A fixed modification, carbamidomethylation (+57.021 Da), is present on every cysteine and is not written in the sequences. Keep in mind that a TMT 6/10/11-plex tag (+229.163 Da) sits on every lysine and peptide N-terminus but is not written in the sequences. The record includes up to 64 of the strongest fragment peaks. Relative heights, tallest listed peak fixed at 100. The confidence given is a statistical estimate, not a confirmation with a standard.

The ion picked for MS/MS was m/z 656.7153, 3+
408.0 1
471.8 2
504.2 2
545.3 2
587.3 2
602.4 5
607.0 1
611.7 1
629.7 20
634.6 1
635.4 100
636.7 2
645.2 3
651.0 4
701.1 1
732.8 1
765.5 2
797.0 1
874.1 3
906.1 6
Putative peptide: unknown
Precursor neutral mass: 1967.124 Da

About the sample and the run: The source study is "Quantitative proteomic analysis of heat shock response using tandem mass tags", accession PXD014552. The origin of the sample is Saccharomyces cerevisiae. Sample details: run type: fraction series; method: TMT 2-plex, multinotch SPS-MS3, Orbitrap Fusion; fraction: fraction 6. MS2 resolution: low (0.5 m/z tolerance).